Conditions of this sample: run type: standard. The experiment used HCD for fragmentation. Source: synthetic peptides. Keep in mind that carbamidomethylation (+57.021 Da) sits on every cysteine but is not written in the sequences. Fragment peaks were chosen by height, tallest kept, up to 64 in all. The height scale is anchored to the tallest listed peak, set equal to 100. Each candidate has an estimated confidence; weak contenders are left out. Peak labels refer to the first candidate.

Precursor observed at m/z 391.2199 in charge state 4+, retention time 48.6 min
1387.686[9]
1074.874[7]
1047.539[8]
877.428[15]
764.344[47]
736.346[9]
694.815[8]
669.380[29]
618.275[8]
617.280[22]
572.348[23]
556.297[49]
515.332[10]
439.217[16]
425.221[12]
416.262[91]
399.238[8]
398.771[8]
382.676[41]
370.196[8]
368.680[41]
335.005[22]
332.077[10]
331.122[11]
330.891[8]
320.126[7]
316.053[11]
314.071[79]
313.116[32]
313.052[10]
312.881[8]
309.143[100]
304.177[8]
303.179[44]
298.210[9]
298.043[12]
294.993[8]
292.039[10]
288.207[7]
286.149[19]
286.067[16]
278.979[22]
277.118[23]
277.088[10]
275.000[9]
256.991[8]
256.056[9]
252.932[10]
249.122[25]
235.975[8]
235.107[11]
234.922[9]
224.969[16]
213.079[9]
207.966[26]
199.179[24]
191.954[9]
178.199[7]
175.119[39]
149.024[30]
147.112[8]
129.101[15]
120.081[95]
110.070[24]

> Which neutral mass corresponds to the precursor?
A neutral mass of 1560.850 Da follows from (m/z − 1.00728) × 4.

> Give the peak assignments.
m/z 175.12: y1 +R
m/z 303.18: y2 +Q
m/z 416.26: y3 +L
m/z 515.33: y4 +V
m/z 572.35: y5 +G
m/z 617.28: b5
m/z 309.14: b5^2+
m/z 764.34: b6 +F
m/z 382.68: b6^2+
m/z 877.43: b7 +L
m/z 439.22: b7^2+
m/z 1047.54: b9 +LG
m/z 286.15: y2-NH3
m/z 399.24: y3-NH3
m/z 370.20: b3-H2O
m/z 110.07: immonium H
m/z 120.08: immonium F

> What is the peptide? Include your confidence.
- HLHNDFLLGVLQR (0.99)

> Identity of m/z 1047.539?
m/z 1047.539, ion b9, the first 9 residues (HLHNDFLLG), charge 1+.